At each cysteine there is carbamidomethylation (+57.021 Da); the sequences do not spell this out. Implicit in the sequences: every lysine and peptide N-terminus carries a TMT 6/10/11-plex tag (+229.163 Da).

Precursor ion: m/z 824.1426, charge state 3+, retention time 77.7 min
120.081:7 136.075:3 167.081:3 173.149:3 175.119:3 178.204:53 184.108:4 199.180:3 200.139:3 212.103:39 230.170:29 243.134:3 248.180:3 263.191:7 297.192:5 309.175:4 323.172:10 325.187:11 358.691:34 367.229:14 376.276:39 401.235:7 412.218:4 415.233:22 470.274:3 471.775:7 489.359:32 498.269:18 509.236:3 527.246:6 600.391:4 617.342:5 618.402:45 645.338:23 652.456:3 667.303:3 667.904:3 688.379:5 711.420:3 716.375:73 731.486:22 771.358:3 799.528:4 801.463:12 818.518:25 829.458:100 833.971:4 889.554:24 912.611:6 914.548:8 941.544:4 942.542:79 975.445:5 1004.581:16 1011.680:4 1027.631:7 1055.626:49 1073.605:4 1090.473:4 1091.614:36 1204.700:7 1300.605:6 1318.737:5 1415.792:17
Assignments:
- 376.276: y1 +K
- 489.359: y2 +L
- 618.402: y3 +E
- 731.486: y4 +I
- 818.518: y5 +S
- 889.554: y6 +A
- 1004.581: y7 +D
- 1091.614: y8 +S
- 1204.700: y9 +I
- 1318.737: y10 +N
- 1415.792: y11 +P
- 367.229: b1 +H
- 498.269: b2 +M
- 645.338: b3 +F
- 323.172: b3^2+
- 716.375: b4 +A
- 358.691: b4^2+
- 829.458: b5 +L
- 415.233: b5^2+
- 942.542: b6 +L
- 471.775: b6^2+
- 1055.626: b7 +L
- 600.391: y3-18
- 1073.605: y8-18
- 470.274: a2
- 617.342: a3
- 688.379: a4
- 801.463: a5
- 914.548: a6
- 1027.631: a7
- 184.108: int. PN-28
- 212.103: int. PN
- 243.134: int. IE
- 325.187: int. LPN
- 412.218: int. PNIS
- 527.246: int. PNISD
- 120.081: imm F
- 230.170: whole tag
Assignment: HMFALLLPNISDASIELK, probability 99%
Chemical formula: C108[13C]8H190N24[15N]2O30S
Calculated monoisotopic mass: 2469.4071 Da
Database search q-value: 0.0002
Source protein: Interferon gamma inducible protein 47 (Ifi47, Q99M59)
Position in protein: 262-279
Observed mass: 2469.406 Da
Residues whose order the peaks leave open: none

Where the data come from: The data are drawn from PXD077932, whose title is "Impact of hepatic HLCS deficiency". Source species: Mus musculus. Experimental condition: run type: fraction series; material: liver; genotype: Hlcs floxed; time: 24 h fasted; tmt mix: eGFP-injected control and iCre-injected Hlcs liver knockout; fraction: 24. Proteolysis was carried out with trypsin. The fragmentation method was HCD, and the measurements were made on Orbitrap Fusion Lumos.